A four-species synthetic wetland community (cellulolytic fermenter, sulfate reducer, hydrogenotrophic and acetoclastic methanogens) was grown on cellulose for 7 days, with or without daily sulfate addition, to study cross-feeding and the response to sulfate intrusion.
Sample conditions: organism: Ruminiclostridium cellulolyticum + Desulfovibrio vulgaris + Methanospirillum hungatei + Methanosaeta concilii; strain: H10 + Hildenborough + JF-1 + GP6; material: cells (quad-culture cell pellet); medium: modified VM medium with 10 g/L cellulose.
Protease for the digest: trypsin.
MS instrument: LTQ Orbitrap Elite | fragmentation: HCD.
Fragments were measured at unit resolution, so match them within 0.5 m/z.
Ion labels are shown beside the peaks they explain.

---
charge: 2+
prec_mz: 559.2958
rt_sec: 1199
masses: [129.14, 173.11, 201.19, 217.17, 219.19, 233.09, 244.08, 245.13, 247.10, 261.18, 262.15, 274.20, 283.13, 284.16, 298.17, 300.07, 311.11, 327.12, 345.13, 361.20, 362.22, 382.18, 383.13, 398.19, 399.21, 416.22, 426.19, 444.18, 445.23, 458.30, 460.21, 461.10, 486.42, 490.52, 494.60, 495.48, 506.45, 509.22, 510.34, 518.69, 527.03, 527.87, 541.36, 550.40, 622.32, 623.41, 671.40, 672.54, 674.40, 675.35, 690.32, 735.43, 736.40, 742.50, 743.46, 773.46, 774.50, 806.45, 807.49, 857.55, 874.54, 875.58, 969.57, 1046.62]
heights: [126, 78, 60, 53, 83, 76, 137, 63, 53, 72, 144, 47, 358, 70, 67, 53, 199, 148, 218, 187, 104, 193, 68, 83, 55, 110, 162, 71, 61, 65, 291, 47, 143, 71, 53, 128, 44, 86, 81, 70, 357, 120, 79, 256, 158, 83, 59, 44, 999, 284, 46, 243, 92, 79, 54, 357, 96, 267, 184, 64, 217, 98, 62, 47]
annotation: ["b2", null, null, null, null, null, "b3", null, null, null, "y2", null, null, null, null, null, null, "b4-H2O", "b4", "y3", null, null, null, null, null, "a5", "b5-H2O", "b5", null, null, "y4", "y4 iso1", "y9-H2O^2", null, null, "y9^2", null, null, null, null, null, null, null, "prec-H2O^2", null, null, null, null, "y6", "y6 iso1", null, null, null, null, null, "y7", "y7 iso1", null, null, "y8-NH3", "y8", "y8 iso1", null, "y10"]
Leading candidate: AGDTVDVVVSR [0.99]
PTMs: none | Theoretical neutral mass: 1116.5775 Da | Cleavages seen: 8 of 10 | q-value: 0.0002 | Organism: Ruminiclostridium cellulolyticum | Measured neutral mass: 1116.577 Da | Residues the ladder does not order: D6-V7, S10-R11